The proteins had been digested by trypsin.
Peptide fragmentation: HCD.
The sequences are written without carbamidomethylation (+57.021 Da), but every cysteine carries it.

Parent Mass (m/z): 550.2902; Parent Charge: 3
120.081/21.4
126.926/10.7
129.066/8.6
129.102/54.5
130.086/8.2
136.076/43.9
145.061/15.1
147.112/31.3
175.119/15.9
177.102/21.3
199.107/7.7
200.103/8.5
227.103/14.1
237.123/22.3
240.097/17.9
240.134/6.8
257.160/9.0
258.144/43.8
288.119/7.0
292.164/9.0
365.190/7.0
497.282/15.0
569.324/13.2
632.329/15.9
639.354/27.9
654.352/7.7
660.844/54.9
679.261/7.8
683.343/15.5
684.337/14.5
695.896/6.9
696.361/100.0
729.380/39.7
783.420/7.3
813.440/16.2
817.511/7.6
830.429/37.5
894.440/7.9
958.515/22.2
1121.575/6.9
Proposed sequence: SGIAGAAYKTPEEVQK 99%
Calculated monoisotopic mass: 1647.8468 Da
Share of listed intensity explained: 67%
Cleavages seen: 9 of 15
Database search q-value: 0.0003
Measured neutral mass: 1647.849 Da
Order not shown by the fragments: S1-G2, G5-A7, E12-Q15
What each peak is: internal-AG (129.066), y1-H2O (129.102), y1-NH3 (130.086), immonium Y (136.076), b2 (145.061), y1 (147.112), internal-TP (199.107), internal-AGA (200.103), internal-PE (227.103), b3-H2O (240.134), y2-H2O (257.160), b3 (258.144), internal-YK (292.164), y6++ (365.190), y5 (632.329), y12++ (660.844), y13++ (696.361), y6 (729.380), y7 (830.429), y8 (958.515), y9 (1121.575)